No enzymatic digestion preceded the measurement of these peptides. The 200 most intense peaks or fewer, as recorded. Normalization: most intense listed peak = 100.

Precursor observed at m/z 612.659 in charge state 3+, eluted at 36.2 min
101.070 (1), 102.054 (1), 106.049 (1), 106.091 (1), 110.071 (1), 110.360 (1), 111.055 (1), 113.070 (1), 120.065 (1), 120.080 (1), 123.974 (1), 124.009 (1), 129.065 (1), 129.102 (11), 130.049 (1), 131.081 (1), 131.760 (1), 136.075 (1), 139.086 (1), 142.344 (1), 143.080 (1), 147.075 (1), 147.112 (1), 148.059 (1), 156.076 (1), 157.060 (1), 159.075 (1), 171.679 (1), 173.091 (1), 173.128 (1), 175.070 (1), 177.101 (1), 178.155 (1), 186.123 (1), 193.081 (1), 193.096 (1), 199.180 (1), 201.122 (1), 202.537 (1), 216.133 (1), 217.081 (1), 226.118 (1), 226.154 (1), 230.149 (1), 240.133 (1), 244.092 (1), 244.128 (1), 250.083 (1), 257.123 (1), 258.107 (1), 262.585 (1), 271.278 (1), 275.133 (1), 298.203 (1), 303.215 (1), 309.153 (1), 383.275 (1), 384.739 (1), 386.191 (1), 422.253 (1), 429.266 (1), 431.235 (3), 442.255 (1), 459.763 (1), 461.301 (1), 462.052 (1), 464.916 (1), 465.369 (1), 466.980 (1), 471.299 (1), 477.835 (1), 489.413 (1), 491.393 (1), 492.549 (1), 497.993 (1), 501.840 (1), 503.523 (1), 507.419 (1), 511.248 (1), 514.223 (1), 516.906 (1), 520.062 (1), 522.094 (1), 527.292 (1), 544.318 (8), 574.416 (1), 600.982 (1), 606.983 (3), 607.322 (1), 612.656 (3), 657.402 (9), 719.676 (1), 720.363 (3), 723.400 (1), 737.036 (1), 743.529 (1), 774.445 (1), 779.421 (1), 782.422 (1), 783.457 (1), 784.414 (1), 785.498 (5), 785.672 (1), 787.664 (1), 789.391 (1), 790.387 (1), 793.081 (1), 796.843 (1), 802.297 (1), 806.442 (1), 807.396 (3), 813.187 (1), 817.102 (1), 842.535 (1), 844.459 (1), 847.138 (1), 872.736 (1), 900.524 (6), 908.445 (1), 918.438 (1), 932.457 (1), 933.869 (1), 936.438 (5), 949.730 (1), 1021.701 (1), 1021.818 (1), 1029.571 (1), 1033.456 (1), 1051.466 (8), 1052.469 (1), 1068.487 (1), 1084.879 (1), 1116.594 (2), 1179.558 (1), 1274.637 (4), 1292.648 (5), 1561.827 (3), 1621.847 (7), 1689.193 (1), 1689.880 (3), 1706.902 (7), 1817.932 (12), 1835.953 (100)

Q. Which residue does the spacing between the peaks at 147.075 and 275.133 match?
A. Spacing 128.058 -> glutamine (Q), residue mass 128.059.

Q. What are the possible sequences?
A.
  EARYSLSEDKLIRQQ (99%)

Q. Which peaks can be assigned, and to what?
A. y1 147.075; y2 275.133; y3 431.235; y4 544.318; y5 657.402; y6 785.498; y7 900.524; y8 1029.571; y9 1116.594; y14 1706.902; b6 720.363; b7 807.396; b8 936.438; b9 1051.466; b10 1179.558; b11 1292.648; b13 1561.827; b14 1689.880; y1-H2O 129.065; y1-NH3 130.049; y2-H2O 257.123; y2-NH3 258.107; y4-NH3 527.292; y6-NH3++ 384.739; y7-NH3++ 442.255; b7-H2O 789.391; b8-H2O 918.438; b9-H2O 1033.456; b11-H2O 1274.637; a1 102.054; a2 173.091; a8 908.445; parent-NH3+++ 606.983; parent+++ 612.656; parent 1835.953; internal LIR 383.275; immonium Q 101.070; immonium Y 136.075; parent-NH3+++ isotope 607.322; b9 isotope 1052.469

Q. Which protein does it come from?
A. Plexin-A1 (PLXNA1, E1BFR4), residues 1516 to 1530; the same sequence is also encoded elsewhere (other genes: 3).

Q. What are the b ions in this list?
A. b6, b7, b8, b9, b10, b11, b13 and b14.

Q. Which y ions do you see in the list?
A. y1, y2, y3, y4, y5, y6, y7, y8, y9 and y14.

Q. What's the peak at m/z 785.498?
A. What appears at m/z 785.498 is y6, namely the last 6 residues (KLIRQQ), charge 1+.